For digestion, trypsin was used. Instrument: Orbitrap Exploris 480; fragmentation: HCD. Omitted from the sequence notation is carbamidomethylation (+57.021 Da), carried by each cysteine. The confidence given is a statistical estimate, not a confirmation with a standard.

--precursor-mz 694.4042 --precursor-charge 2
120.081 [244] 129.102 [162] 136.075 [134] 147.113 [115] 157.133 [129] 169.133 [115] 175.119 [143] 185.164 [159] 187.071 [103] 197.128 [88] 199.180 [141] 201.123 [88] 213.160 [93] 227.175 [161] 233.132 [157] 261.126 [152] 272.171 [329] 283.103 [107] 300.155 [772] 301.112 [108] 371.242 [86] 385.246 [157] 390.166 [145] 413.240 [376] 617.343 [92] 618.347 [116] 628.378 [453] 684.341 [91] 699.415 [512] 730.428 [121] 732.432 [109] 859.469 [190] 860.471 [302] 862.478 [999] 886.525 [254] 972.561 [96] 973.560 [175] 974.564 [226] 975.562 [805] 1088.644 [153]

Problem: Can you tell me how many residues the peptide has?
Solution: Number of residues: 13.

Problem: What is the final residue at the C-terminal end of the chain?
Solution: Residue: arginine (R).

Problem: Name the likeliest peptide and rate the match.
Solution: {"ADLILYAGSLVPR": "99%"}

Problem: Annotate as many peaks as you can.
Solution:
| m/z | ion |
|---|---|
| 136.075 | Y immonium |
| 169.133 | internal-VP-CO |
| 175.119 | y1+ |
| 185.164 | internal-LV-CO |
| 187.071 | b2+ |
| 197.128 | internal-VP |
| 199.180 | internal-LI-CO |
| 201.123 | internal-SL |
| 213.160 | internal-LV |
| 227.175 | internal-LI |
| 272.171 | y2+ |
| 300.155 | b3+ |
| 371.242 | y3+ |
| 385.246 | a4+ |
| 413.240 | b4+ |
| 628.378 | y6+ |
| 699.415 | y7+ |
| 862.478 | y8+ |
| 975.562 | y9+ |
| 1088.644 | y10+ |

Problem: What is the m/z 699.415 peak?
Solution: The ion observed at m/z 699.415 is y7+. It represents the last 7 residues (AGSLVPR), charge 1+.

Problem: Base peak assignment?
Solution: The peak at m/z 862.478 is the ion y8+, which here means the last 8 residues (YAGSLVPR), charge 1+.